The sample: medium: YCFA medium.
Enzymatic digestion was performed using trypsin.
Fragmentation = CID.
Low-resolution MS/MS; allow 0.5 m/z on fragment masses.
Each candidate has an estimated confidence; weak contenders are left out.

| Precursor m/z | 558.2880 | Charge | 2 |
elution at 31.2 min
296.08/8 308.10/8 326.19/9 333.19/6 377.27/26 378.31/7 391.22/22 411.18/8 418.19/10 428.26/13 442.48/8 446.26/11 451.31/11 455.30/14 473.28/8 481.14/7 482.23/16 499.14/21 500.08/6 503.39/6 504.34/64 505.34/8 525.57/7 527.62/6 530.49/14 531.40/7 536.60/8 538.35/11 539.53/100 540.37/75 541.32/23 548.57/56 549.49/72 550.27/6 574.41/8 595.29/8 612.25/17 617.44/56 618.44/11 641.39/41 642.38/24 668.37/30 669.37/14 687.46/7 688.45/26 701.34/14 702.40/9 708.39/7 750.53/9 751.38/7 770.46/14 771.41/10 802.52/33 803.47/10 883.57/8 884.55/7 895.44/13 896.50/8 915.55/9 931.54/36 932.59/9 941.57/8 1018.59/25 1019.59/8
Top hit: PSENAILTDR
Est. probability: 0.99
Alternatives: nothing close
Mods: none | Formula: C46H78N14O18 | Calculated monoisotopic mass: 1114.5619 Da | Intensity explained: 42% | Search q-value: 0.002 | Protein: Polyribonucleotide nucleotidyltransferase (pnp, A0A1M6CEG3) | Location: 82-91 | Stretches of unproven order: T8-D9
Matched peaks:
- 391.22: y(3)
- 504.34: y(4)
- 617.44: y(5)
- 688.45: y(6)
- 802.52: y(7)
- 931.54: y(8)
- 1018.59: y(9)
- 428.26: b(4)
- 499.14: b(5)
- 612.25: b(6)
- 941.57: b(9)
- 296.08: b(3)-H2O
- 411.18: b(4)-NH3
- 482.23: b(5)-NH3
- 595.29: b(6)-NH3
- 708.39: b(7)-NH3
- 549.49: prec-H2O^2
- 500.08: b(5) iso1
- 505.34: y(4) iso1
- 618.44: y(5) iso1
- 803.47: y(7) iso1
- 932.59: y(8) iso1
- 1019.59: y(9) iso1